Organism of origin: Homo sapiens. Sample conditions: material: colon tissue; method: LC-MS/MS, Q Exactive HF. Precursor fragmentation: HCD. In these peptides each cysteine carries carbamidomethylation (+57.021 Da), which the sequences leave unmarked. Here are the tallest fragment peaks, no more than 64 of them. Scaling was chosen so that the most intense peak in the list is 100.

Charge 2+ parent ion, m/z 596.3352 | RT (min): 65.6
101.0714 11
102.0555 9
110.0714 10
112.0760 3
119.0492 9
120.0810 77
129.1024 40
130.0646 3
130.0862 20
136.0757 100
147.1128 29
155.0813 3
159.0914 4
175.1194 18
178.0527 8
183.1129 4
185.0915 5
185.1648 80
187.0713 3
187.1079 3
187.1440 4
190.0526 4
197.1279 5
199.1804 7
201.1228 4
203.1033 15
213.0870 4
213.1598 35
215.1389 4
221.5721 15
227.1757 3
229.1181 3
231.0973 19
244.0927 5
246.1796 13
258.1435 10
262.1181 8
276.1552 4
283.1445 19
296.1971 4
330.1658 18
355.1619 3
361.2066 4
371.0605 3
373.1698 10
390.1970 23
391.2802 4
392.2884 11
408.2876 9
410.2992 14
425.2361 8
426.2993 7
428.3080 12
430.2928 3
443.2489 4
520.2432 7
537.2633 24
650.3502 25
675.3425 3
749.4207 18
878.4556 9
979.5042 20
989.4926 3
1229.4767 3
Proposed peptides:
* VLTEVLFNEK	99%
Elemental formula: C55H90N12O17
Calculated monoisotopic mass: 1190.6547 Da
Explained intensity: 63%
Backbone bonds with an ion: 8 of 9
Organism: Homo sapiens
Precursor neutral mass: 1190.656 Da
Annotated peaks:
102.06 Imm-E
120.08 Imm-F
129.10 y(1)-18
130.09 y(1)-17
147.11 y(1)
185.16 a(2)
187.14 internal LT-28
197.13 internal LT-18
201.12 internal EV-28
203.10 internal TE-28
213.09 internal TE-18
213.16 b(2)
215.14 internal LT
229.12 internal EV
231.10 internal TE
244.09 internal NE
258.14 y(2)-18
262.12 internal FN
276.16 y(2)
296.20 b(3)-18
330.17 internal TEV
373.17 y(3)-17
390.20 y(3)
425.24 b(4)-18
443.25 b(4)
520.24 y(4)-17
537.26 y(4)
650.35 y(5)
749.42 y(6)
878.46 y(7)
979.50 y(8)